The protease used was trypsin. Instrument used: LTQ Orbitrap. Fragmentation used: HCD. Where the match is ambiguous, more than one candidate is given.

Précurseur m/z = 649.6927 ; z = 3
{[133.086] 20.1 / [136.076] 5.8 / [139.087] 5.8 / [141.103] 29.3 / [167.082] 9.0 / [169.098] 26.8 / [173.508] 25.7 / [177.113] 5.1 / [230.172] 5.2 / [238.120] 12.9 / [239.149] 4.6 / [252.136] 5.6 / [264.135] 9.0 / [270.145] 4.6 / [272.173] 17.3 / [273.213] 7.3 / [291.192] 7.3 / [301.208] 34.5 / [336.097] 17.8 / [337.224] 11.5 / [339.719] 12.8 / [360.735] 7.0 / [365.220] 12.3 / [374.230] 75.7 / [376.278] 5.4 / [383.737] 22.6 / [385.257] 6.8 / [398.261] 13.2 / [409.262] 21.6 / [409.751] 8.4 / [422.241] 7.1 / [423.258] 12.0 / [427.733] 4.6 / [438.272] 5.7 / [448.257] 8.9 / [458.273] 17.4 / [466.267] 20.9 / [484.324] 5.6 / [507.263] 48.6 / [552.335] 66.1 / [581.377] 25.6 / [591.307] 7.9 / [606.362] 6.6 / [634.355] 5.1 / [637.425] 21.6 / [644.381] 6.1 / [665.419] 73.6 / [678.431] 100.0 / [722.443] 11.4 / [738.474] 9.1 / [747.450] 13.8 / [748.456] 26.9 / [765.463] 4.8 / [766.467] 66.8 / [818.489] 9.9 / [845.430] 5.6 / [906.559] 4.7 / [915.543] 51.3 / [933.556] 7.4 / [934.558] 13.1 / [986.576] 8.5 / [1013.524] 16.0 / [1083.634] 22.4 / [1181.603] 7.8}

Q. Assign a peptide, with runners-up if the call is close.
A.
  (tmt)-APPGLTPAPAS(ph)PPVLPR: almost certain

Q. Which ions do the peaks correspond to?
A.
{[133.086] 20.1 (?) / [136.076] 5.8 (?) / [139.087] 5.8 (?) / [141.103] 29.3 (PA-CO internal) / [167.082] 9.0 (?) / [169.098] 26.8 (PA internal) / [173.508] 25.7 (?) / [177.113] 5.1 (?) / [230.172] 5.2 (intact tag) / [238.120] 12.9 (?) / [239.149] 4.6 (?) / [252.136] 5.6 (PPG internal) / [264.135] 9.0 (?) / [270.145] 4.6 (TPA internal) / [272.173] 17.3 (y2) / [273.213] 7.3 (a1) / [291.192] 7.3 (y5^2) / [301.208] 34.5 (b1) / [336.097] 17.8 (PAS(ph) internal) / [337.224] 11.5 (?) / [339.719] 12.8 (y6^2) / [360.735] 7.0 (?) / [365.220] 12.3 (PPGL internal) / [374.230] 75.7 (y7-H3PO4^2) / [376.278] 5.4 (?) / [383.737] 22.6 (?) / [385.257] 6.8 (y3) / [398.261] 13.2 (b2) / [409.262] 21.6 (?) / [409.751] 8.4 (y8-H3PO4^2) / [422.241] 7.1 (?) / [423.258] 12.0 (?) / [427.733] 4.6 (?) / [438.272] 5.7 (?) / [448.257] 8.9 (?) / [458.273] 17.4 (y9-H3PO4^2) / [466.267] 20.9 (PPGLT internal) / [484.324] 5.6 (y4) / [507.263] 48.6 (y9^2) / [552.335] 66.1 (b4) / [581.377] 25.6 (y5) / [591.307] 7.9 (y11^2) / [606.362] 6.6 (?) / [634.355] 5.1 (?) / [637.425] 21.6 (a5) / [644.381] 6.1 (?) / [665.419] 73.6 (b5) / [678.431] 100.0 (y6) / [722.443] 11.4 (?) / [738.474] 9.1 (a6) / [747.450] 13.8 (y7-H3PO4) / [748.456] 26.9 (b6-H2O) / [765.463] 4.8 (?) / [766.467] 66.8 (b6) / [818.489] 9.9 (y8-H3PO4) / [845.430] 5.6 (y7) / [906.559] 4.7 (a8) / [915.543] 51.3 (y9-H3PO4) / [933.556] 7.4 (?) / [934.558] 13.1 (b8) / [986.576] 8.5 (y10-H3PO4) / [1013.524] 16.0 (y9) / [1083.634] 22.4 (y11-H3PO4) / [1181.603] 7.8 (y11)}

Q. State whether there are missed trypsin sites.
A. Zero.

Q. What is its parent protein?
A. Apical junction component 1 homolog (AJM1, C9J069), residues 99 to 115.

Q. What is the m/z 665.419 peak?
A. m/z 665.419 is identified as b5, representing the first 5 residues (APPGL), charge 1+.

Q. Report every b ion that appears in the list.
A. b1, b2, b4, b5, b6 and b8.